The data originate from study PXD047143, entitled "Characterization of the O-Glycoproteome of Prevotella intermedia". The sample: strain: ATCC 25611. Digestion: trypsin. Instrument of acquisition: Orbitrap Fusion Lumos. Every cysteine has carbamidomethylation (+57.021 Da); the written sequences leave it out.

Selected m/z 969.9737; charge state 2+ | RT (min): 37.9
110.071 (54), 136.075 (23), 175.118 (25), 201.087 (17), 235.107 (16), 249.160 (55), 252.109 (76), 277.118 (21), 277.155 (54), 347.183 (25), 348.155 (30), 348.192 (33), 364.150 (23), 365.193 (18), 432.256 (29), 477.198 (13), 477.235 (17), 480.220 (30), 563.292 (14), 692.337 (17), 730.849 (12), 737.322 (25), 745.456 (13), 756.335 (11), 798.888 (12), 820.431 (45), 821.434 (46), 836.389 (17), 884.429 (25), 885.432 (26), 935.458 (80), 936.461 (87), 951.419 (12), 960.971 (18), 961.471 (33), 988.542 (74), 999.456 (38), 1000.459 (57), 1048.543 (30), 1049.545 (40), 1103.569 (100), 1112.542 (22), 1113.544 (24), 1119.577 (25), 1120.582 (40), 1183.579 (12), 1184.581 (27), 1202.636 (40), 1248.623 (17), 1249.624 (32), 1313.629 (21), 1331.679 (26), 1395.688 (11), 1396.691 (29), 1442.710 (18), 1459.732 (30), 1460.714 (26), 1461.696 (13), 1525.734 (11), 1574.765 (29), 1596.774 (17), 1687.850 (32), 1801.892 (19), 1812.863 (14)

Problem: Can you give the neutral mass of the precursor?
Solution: Using (m/z − 1.00728) × 2, the mass is 1937.933 Da.

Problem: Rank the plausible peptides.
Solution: HNLDQEVN[+0.9840]NESLIGLSR, 99%

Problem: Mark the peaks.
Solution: y(10) 1103.57 | b(2) 252.11 | y(9) 988.54 | imm. H 110.07 | y(11) 1202.64 | precursor-NH3++ 961.47 | y(15) 1687.85 | b(4) 480.22 | y(13) 1459.73 | y(4) 432.26 | y(14) 1574.77 | y(12) 1331.68 | b(3)-H2O 347.18 | y(1) 175.12 | b(6) 737.32 | y(16) 1801.89 | b(3) 365.19 | y(13)-NH3 1442.71 | precursor-H2O++ 960.97 | b(7) 836.39 | y(7) 745.46 | b(8) 951.42

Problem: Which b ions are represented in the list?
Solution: b2, b3, b4, b6, b7 and b8.

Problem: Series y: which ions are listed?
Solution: y1, y4, y7, y9, y10, y11, y12, y13, y14, y15 and y16.

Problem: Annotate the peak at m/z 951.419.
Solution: Ion: b(8). m/z: 951.419. Corresponds to the first 8 residues (HNLDQEVN), charge 1+.

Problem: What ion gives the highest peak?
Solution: Peak m/z 1103.569 -> y(10): the last 10 residues (NNESLIGLSR), charge 1+.